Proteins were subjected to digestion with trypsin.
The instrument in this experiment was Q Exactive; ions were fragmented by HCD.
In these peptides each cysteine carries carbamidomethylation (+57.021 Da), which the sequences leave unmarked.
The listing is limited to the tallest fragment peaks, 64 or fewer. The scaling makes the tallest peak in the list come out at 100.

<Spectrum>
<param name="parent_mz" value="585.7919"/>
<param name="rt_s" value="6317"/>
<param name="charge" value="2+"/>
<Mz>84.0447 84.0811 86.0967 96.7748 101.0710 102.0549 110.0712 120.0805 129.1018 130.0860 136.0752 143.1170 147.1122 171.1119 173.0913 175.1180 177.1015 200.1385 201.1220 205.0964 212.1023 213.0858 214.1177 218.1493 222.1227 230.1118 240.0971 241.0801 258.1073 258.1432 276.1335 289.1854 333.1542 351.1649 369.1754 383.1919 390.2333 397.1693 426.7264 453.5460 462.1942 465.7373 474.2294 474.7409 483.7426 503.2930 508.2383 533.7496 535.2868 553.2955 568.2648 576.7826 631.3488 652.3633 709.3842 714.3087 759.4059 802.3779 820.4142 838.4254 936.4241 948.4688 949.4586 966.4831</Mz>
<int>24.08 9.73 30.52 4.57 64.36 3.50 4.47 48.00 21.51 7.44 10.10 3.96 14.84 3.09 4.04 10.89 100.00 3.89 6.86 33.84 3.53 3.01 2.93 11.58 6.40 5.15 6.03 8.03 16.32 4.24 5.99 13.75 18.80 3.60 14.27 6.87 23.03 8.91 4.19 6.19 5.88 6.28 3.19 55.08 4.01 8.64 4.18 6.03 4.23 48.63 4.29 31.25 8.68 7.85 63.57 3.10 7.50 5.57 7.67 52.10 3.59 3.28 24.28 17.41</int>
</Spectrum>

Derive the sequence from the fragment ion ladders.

Precursor m/z 585.7919 at 2+ works out to 1169.569 Da neutral mass.

y ladder (C-terminus first), start = water + proton (19.018):
y1 147.1122: +128.0944 = K
y2 218.1493: +71.0371 = A
y3 289.1854: +71.0361 = A
y4 390.2333: +101.0479 = T
y5 553.2955: +163.0622 = Y
y6 652.3633: +99.0678 = V
y7 709.3842: +57.0209 = G
y8 838.4254: +129.0412 = E
y9 966.4831: +128.0577 = Q
Gap from the last y ion to MH+: 204.09 = a gap that could be F + G

b series read N-terminus first; origin at a proton (1.007):
b2 205.0964: +204.0891 = a gap that could be F + G
b3 333.1542: +128.0578 = Q
b4 462.1942: +129.0400 = E

Partial sequence: [204.0891 Da]QEGVYTAAK.

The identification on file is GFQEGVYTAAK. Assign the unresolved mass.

- GF: calculated 204.090, observed 204.0891
The peptide's calculated mass is 1169.572 Da.

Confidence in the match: 0.99
Identified fragments: 84.0447 -> immonium E-H2O, 84.0811 -> immonium K-NH3, 101.0710 -> immonium Q, 102.0549 -> immonium E, 120.0805 -> immonium F, 129.1018 -> y1-H2O, 130.0860 -> y1-NH3, 136.0752 -> immonium Y, 147.1122 -> y1, 173.0913 -> int(TA), 177.1015 -> a2, 200.1385 -> y2-H2O, 201.1220 -> y2-NH3, 205.0964 -> b2, 218.1493 -> y2, 230.1118 -> int(QE-CO), 240.0971 -> int(QE-H2O), 258.1073 -> int(QE), 276.1335 -> int(FQ), 289.1854 -> y3, 333.1542 -> b3, 390.2333 -> y4, 462.1942 -> b4, 474.7409 -> y9-H2O++, 483.7426 -> y9++, 535.2868 -> y5-H2O, 553.2955 -> y5, 576.7826 -> prec-H2O++, 652.3633 -> y6, 709.3842 -> y7, 820.4142 -> y8-H2O, 838.4254 -> y8, 948.4688 -> y9-H2O, 949.4586 -> y9-NH3, 966.4831 -> y9